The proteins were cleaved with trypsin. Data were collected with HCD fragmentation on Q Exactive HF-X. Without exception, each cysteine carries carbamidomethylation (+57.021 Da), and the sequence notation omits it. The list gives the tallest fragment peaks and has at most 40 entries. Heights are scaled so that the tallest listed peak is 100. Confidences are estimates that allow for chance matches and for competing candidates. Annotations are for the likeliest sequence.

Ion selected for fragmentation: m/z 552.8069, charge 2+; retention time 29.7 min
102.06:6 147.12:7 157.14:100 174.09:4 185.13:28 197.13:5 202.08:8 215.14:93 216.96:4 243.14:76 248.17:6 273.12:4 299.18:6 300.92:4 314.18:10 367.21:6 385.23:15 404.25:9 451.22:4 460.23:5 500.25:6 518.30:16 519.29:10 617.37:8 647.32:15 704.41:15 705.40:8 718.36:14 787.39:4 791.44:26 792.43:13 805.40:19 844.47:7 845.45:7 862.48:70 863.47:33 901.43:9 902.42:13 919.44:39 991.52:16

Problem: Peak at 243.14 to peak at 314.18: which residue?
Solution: Spacing 71.04 -> alanine (A), residue mass 71.04.

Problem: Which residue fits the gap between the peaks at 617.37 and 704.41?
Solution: The spacing of 87.04 matches serine (S), whose residue mass is 87.03.

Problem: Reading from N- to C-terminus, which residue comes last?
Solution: Lysine (K).

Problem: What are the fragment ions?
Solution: y1 at 147.12 | y4 at 404.25 | y5 at 518.30 | y6 at 617.37 | y7 at 704.41 | y8 at 791.44 | y9 at 862.48 | y10 at 991.52 | b2 at 243.14 | b3 at 314.18 | y9-H2O at 844.47 | y9-NH3 at 845.45 | a2 at 215.14 | internal NGT at 273.12 | E immonium at 102.06

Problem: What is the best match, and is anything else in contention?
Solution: LEASSVNGTVK
Chance of being right: 99%
Could also be: none found
Probable co-eluting peptide: AINSAFDHTK (2+, m/z 552.29): b2 at 185.13 | y2 at 248.17 | b3 at 299.18 | y3 at 385.23 | y4 at 500.25 | y5 at 647.32 | y6 at 718.36 | y7 at 805.40 | y8 at 919.44